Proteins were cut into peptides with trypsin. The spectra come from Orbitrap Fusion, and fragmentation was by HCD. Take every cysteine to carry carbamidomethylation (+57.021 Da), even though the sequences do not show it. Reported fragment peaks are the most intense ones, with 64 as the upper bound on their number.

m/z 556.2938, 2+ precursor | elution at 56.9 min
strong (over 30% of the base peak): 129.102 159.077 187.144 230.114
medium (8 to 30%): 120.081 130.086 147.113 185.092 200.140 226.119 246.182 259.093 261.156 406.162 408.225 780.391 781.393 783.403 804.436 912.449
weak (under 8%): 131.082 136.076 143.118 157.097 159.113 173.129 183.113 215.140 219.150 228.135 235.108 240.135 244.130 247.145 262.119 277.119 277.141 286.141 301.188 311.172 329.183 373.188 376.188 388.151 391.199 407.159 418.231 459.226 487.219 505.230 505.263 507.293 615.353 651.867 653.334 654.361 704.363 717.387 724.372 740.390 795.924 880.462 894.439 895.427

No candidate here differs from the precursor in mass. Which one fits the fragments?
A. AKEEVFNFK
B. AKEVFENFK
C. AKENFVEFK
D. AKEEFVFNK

Choose D, AKEEFVFNK. How many b and y ions does each candidate match? 8 for A, 7 for B, 5 for C and 10 for D.

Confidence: very strong, 99%
Annotated peaks:
120.081 → immonium F
129.102 → y1-H2O
130.086 → y1-NH3
147.113 → y1
183.113 → b2-NH3
200.140 → b2
244.130 → y2-NH3
261.156 → y2
301.188 → a3
311.172 → b3-H2O
329.183 → b3
376.188 → int(EFV)
388.151 → int(EEF-H2O)
391.199 → y3-NH3
406.162 → int(EEF)
408.225 → y3
505.230 → int(EEFV)
507.293 → y4
654.361 → y5
704.363 → b6
783.403 → y6
894.439 → y7-H2O
895.427 → y7-NH3
912.449 → y7
Probably mixed in: TGAVGAFSGDVK (2+, m/z 554.79): b2 159.077, b3 230.114, y2 246.182, y4 418.231, y5 505.263, y8 780.391